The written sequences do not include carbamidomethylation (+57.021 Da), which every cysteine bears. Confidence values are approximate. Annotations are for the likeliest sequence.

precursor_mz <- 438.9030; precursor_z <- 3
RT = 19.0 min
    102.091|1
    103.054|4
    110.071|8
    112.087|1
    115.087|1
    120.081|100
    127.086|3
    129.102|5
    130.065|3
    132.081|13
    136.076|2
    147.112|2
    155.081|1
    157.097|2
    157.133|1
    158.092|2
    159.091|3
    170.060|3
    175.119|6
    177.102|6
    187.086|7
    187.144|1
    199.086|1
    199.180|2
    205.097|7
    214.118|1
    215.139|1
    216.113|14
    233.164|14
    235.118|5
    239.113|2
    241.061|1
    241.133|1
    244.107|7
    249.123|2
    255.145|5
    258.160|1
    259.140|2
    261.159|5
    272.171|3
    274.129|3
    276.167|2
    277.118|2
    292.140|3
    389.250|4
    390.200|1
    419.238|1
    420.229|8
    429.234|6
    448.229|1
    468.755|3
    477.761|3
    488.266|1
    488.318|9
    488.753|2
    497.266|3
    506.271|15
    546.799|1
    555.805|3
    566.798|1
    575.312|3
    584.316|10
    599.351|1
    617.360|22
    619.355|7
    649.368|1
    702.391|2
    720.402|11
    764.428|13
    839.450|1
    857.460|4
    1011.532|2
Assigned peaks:
y(1)	175.119
y(2)	272.171
y(3)	419.238
y(4)	506.271
y(5)	619.355
y(6)	720.402
y(7)	857.460
y(7)²⁺	429.234
y(8)²⁺	477.761
y(9)	1011.532
y(10)²⁺	555.805
y(11)²⁺	584.316
b(2)	205.097
y(1)-NH3	158.092
y(2)-NH3	255.145
y(4)-H2O	488.266
y(6)-H2O	702.391
y(7)-H2O	839.450
y(7)-H2O²⁺	420.229
y(8)-H2O²⁺	468.755
y(9)-H2O²⁺	497.266
y(10)-H2O²⁺	546.799
y(11)-H2O²⁺	575.312
b(2)-H2O	187.086
a(2)	177.102
a(3)	276.167
int(GP-CO)	127.086
int(GV-CO)	129.102
int(GP)	155.081
int(GV)	157.097
int(TI-CO)	187.144
int(GVG)	214.118
int(TI)	215.139
int(PH)	235.118
int(HT)	239.113
int(GPH)	292.140
imm(H)	110.071
imm(R-NH3)	112.087
imm(F)	120.081
Proposed sequence: FGVGPHTISFPR
Confidence: 99%
Elemental formula: C62H91N17O15 | Monoisotopic mass: 1313.6881 Da | Error: -0.7 ppm | Backbone bonds with an ion: 11 of 11 | Protein: Thiamine biosynthesis enzyme (COPRO5265_0141, B5Y6W4) | Location: 271-282 | Neutral mass: 1313.687 Da

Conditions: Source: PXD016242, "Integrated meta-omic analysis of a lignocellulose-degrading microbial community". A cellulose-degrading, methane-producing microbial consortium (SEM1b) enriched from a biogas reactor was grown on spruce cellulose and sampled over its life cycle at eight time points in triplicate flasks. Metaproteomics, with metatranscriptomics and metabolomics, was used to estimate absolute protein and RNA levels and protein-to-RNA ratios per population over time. The peptides come from proteins digested with trypsin. Acquisition details: instrument Q Exactive, fragmentation HCD.